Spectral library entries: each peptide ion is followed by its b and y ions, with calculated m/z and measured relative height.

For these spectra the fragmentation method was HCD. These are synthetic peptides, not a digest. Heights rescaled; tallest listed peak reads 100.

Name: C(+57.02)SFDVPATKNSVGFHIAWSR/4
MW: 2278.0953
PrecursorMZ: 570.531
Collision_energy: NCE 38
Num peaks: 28
175.119 39 y1
248.070 24 b2
262.151 12 y2
385.209 23 y6++
395.138 3 b3
448.230 26 y3
458.743 2 y7++
487.254 12 y8++
510.165 21 b4
519.267 100 y4
525.279 4 y14+++
536.788 3 y9++
557.630 18 y15+++
580.304 8 y10++
609.234 3 b5
632.352 65 y5
637.325 10 y11++
701.373 12 y12++
751.897 12 y13++
769.410 33 y6
787.415 14 y14++
835.942 12 y15++
916.479 12 y7
973.500 55 y8
1072.569 13 y9
1159.601 20 y10
1273.644 24 y11
1401.739 2 y12

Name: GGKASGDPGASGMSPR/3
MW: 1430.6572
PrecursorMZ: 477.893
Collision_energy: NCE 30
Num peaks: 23
175.119 3 y1
243.145 7 b3
245.626 2 y4++
272.172 12 y2
314.182 4 b4
317.652 8 y6++
335.661 12 b8++
359.204 35 y3
364.172 17 b9++
399.691 17 b10++
401.214 3 b5
430.208 15 y9++
443.207 3 b11++
458.236 2 b6
490.244 26 y4
537.238 7 b13++
547.266 70 y5
573.263 65 b7
634.298 100 y6
705.335 22 y7
727.337 53 b9
762.356 25 y8
798.374 22 b10

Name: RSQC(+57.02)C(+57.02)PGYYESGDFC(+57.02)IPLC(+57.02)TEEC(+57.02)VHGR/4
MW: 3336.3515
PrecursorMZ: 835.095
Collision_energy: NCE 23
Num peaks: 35
175.119 9 y1
232.140 9 y2
346.634 8 b5++
369.199 6 y3
423.671 26 b7++
453.204 5 y11+++
505.203 67 b8++
532.230 13 b4
574.235 6 y9++
586.734 45 b9++
593.265 9 y14+++
628.298 8 y5
651.255 40 b10++
679.303 92 y11++
679.626 6 y17+++
692.260 55 b5
694.772 20 b11++
722.640 5 y18+++
735.845 21 y12++
776.994 15 y19+++
815.860 42 y13++
831.349 36 y20+++
846.335 64 b7
882.707 12 y22+++
889.395 42 y14++
946.908 27 y15++
975.419 63 y16++
1009.398 100 b8
1018.935 87 y17++
1083.456 50 y18++
1147.462 9 y9
1164.988 46 y19++
1172.461 17 b9
1301.504 7 b10
1357.599 51 y11